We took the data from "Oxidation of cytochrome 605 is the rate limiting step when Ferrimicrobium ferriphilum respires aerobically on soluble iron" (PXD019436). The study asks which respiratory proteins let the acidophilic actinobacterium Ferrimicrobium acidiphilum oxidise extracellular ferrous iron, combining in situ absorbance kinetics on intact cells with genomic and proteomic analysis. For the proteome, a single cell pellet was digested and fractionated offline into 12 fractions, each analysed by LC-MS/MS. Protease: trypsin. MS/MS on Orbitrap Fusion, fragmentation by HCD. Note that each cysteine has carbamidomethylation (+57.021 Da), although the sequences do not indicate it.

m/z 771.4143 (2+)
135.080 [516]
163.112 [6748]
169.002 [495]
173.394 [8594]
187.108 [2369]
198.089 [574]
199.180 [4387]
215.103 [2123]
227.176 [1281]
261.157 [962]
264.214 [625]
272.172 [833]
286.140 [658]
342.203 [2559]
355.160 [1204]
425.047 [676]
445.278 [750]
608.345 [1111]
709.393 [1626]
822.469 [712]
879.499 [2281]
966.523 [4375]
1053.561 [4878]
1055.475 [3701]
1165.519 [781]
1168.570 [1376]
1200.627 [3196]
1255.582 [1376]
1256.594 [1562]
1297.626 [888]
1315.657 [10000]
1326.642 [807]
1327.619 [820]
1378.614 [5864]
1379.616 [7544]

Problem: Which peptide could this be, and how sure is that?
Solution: IIDFSSGLTYALGGK
Confidence in the match: 99%

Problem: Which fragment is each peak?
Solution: 187.108 is y2-17; 199.180 is a2; 227.176 is b2; 261.157 is y3; 342.203 is b3; 445.278 is y5; 608.345 is y6; 709.393 is y7; 822.469 is y8; 879.499 is y9; 966.523 is y10; 1053.561 is y11; 1168.570 is b11; 1200.627 is y12; 1297.626 is y13-18; 1315.657 is y13

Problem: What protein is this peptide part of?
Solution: Cell division protein SepF (sepF, A0A0D8FWK0), residues 120 to 134.

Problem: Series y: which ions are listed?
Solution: y3, y5, y6, y7, y8, y9, y10, y11, y12 and y13.

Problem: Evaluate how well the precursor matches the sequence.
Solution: Since the calculated m/z is 771.4141, the error works out to +0.2 ppm.